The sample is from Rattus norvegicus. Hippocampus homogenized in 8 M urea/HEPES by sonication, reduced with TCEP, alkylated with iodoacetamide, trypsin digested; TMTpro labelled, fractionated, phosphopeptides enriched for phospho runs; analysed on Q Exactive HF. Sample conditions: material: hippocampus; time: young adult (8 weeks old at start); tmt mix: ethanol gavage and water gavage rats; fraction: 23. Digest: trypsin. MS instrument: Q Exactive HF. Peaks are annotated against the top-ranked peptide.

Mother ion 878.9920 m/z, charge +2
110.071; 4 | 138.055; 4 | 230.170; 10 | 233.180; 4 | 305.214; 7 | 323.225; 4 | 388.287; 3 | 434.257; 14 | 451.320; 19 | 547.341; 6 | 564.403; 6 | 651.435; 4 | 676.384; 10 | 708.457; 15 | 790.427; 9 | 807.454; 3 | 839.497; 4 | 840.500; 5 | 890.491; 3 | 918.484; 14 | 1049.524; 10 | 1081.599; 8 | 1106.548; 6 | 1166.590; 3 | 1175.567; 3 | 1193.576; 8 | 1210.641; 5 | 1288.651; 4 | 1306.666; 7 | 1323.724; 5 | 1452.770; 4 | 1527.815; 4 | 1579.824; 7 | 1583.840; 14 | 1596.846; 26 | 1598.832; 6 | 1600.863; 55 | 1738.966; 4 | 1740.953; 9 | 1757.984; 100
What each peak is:
- 451.320: y1
- 564.403: y2
- 651.435: y3
- 708.457: y4
- 839.497: y5
- 1081.599: y7
- 1210.641: y8
- 1323.724: y9
- 434.257: b1
- 547.341: b2
- 676.384: b3
- 790.427: b4
- 918.484: b5
- 1049.524: b6
- 1106.548: b7
- 1193.576: b8
- 1306.666: b9
- 1175.567: b8-18
- 1288.651: b9-18
- 890.491: a5
- 305.214: intact tag
Possible sequences:
  (+304.21)-ELENQMGSLK(+304.21) (confidence 99%)
Modified residues: a TMTpro tag on the N-terminus and a TMTpro tag on K10
Elemental formula: C63[13C]14H131N15[15N]4O24S
Precursor mass error: +0.5 ppm
Bond coverage: 9 of 9
Organism: Rattus norvegicus
Residues whose order the peaks leave open: none